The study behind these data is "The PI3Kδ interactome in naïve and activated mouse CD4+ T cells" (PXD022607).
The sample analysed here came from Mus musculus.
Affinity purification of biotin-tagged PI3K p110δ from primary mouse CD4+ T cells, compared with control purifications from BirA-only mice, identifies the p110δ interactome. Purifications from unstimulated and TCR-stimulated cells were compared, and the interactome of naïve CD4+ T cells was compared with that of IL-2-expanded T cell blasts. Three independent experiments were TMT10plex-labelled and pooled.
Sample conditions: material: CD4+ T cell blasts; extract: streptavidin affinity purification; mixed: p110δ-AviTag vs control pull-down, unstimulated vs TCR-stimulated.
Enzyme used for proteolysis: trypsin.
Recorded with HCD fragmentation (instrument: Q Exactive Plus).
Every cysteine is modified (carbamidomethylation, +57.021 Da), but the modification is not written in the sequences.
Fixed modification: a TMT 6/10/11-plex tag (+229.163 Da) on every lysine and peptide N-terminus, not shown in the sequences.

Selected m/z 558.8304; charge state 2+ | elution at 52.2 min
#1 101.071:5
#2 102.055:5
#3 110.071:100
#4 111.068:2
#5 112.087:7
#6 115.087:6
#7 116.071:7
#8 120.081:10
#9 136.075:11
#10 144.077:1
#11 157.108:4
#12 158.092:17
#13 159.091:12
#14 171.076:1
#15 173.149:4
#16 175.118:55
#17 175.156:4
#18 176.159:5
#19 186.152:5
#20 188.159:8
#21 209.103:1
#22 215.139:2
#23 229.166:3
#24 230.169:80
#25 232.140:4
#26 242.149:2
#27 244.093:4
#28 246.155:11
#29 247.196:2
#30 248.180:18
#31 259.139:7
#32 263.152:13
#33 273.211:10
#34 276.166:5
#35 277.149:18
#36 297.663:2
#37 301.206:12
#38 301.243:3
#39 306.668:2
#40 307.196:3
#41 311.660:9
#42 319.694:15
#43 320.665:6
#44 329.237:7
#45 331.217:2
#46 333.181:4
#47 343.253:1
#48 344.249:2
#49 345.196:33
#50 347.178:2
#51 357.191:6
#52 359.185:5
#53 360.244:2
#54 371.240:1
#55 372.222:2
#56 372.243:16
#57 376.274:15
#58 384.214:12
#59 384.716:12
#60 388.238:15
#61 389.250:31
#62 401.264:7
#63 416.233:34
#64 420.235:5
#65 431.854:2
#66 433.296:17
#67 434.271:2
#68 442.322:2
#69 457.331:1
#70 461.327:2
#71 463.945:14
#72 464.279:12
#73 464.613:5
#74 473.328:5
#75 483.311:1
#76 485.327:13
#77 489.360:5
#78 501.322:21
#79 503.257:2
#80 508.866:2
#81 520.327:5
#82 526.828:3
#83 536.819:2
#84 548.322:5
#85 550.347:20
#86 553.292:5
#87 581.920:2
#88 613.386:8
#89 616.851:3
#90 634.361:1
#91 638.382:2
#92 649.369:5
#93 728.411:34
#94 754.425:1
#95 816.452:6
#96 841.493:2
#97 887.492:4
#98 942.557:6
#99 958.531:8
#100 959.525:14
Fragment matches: y(1) (175.118), y(2) (276.166), y(3) (389.250), y(7) (816.452), b(1) (301.206), b(2) (372.243), b(3) (485.327), b(4) (613.386), b(5) (728.411), b(6) (841.493), y(1)-H2O (157.108), y(1)-NH3 (158.092), y(2)-NH3 (259.139), y(3)-H2O (371.240), y(3)-NH3 (372.222), a(1) (273.211), a(2) (344.249), a(3) (457.331), immonium Q (101.071), immonium R-NH3 (112.087), tag ion (230.169)
Match: AALQDLTR
Estimated confidence: secure, 99%
PTMs: only the fixed ones; Molecular formula: C45[13C]4H86N13[15N]O15; Theoretical neutral mass: 1115.6502 Da; Error: -3.5 ppm; Cleavages seen: 7 of 7; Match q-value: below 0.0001; Source protein: DNA-directed RNA polymerase I subunit RPA2 (Polr1b, P70700); Location: 33-40; Order not shown by the fragments: none